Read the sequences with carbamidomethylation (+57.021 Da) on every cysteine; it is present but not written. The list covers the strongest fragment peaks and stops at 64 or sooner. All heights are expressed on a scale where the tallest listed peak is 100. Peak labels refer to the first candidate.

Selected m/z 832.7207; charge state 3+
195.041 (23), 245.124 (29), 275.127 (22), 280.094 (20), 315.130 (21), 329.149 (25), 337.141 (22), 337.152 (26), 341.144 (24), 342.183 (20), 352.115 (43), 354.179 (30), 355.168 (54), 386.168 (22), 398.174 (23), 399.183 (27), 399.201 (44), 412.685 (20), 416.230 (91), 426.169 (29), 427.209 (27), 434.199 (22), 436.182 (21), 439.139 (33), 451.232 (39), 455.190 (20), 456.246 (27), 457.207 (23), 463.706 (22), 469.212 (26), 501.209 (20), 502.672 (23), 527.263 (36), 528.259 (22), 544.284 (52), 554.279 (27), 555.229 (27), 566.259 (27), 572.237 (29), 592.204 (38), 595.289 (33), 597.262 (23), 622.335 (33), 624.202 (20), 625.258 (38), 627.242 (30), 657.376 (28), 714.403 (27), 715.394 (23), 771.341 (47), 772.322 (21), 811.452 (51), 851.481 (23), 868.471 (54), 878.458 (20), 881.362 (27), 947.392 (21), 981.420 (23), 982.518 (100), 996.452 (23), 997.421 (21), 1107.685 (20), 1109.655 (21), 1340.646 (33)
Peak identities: 416.230 = y4, 544.284 = y5 +Q, 657.376 = y6 +L, 714.403 = y7 +G, 811.452 = y8 +P, 868.471 = y9 +G, 982.518 = y10 +N, 1340.646 = y14, 315.130 = b4, 572.237 = b6 +QE, 771.341 = b8 +AQ, 245.124 = y2-NH3, 342.183 = y3-NH3, 399.201 = y4-NH3, 527.263 = y5-NH3, 426.169 = b5-NH3, 625.258 = b7-H2O, 996.452 = b11-H2O, 997.421 = b11-NH3, 329.149 = internal QEA, 457.207 = internal QEAQ
Best hit: AGGEQEAQATAAAGEGDNGPGLQGPSR (confidence 90%)
Precursor mass error: +5.2 ppm; Cleavages seen: 11 of 26; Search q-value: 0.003; Protein: NAD-dependent protein deacetylase sirtuin-1 (SIRT1, Q96EB6); Residues: 86-112; Neutral mass: 2495.140 Da; Residues the ladder does not order: A1-E4, Q5-E6, A7-Q8, A9-A13, G14-D17, G24-R27

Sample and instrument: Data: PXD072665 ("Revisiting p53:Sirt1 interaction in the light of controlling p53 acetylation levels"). The specimen is from Homo sapiens. Sample details: material: recombinant Sirt1; treatment: DSBU cross-linking; extract: AspN and trypsin digest. Enzyme used for proteolysis: trypsin.